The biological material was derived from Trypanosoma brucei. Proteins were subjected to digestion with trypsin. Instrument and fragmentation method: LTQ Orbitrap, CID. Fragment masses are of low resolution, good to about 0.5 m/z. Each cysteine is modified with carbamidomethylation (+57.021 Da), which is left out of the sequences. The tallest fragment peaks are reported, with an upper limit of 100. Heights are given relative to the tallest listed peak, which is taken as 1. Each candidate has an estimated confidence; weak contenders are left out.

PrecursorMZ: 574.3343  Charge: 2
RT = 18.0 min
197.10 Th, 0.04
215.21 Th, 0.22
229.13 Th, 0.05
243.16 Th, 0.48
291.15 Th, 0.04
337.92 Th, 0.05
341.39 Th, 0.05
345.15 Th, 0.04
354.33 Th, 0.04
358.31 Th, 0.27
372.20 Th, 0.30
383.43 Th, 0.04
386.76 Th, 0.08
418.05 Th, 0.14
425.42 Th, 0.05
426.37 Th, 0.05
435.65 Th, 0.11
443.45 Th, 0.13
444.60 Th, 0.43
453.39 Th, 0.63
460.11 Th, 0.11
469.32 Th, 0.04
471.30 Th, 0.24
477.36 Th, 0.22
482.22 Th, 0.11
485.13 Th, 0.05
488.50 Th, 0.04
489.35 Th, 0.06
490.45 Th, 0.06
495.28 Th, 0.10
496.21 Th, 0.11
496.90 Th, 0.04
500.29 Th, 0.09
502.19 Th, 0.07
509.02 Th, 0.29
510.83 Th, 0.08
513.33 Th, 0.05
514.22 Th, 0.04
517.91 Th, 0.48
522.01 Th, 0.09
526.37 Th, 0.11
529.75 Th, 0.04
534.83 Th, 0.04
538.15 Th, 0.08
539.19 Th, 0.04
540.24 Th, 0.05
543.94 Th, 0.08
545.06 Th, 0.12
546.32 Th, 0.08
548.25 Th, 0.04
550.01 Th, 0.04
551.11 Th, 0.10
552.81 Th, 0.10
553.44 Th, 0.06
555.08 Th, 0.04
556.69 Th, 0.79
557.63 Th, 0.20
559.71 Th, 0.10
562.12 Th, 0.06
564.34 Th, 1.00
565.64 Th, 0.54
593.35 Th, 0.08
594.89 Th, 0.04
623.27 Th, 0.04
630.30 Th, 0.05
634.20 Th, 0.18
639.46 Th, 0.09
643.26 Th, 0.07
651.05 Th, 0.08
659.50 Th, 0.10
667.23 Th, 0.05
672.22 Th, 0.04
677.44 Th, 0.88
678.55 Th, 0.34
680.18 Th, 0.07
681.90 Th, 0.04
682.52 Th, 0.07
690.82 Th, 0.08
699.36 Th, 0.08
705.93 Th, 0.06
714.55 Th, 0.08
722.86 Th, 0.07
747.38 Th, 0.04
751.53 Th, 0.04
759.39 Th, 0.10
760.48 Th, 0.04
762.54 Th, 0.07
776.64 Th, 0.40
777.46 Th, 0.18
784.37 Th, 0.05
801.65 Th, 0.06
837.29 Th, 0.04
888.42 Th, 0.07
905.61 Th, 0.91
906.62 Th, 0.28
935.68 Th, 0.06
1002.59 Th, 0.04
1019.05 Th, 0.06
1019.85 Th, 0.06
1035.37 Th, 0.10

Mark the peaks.
  477.36 y4
  564.34 y5
  677.44 y6
  776.64 y7
  905.61 y8
  453.39 y8++
  517.91 y9++
  243.16 b2
  372.20 b3
  471.30 b4
  358.31 y3-H2O
  546.32 y5-H2O
  509.02 y9-H2O++
  215.21 a2
  565.64 parent-H2O++
  678.55 y6 13C
  777.46 y7 13C
  906.62 y8 13C

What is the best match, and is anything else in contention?
IEEVISTTKK
ID confidence: 99%

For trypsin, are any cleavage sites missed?
The peptide has 1, after K9.

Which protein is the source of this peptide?
RuvB-like helicase (Tb04.2L9.390, Q581V4), residues 6 to 15.

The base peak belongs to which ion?
That's y5 at m/z 564.34, in other words the last 5 residues (STTKK), charge 1+.

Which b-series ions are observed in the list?
b2, b3 and b4.